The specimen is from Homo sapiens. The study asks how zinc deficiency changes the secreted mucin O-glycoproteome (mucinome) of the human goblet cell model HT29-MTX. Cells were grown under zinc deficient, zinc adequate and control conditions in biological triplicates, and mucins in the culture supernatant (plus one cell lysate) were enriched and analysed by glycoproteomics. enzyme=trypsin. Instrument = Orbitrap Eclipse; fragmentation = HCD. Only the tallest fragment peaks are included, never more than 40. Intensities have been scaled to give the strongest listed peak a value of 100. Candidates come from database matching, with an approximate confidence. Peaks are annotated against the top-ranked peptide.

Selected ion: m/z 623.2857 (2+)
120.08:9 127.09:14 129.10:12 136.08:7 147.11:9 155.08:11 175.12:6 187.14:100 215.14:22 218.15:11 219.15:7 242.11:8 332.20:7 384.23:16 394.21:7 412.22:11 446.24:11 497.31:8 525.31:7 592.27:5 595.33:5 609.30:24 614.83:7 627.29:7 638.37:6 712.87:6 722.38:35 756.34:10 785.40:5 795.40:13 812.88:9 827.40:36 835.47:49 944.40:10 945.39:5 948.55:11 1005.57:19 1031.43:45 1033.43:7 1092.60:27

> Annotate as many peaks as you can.
175.12 is y1 +R; 627.29 is y5; 756.34 is y6 +E; 944.40 is y8 +GM; 1031.43 is y9 +S; 215.14 is b2 +TL; 187.14 is a2; 136.08 is immonium Y

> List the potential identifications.
#1 TLSGMESYCVR (secure)

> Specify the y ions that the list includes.
y1, y5, y6, y8 and y9.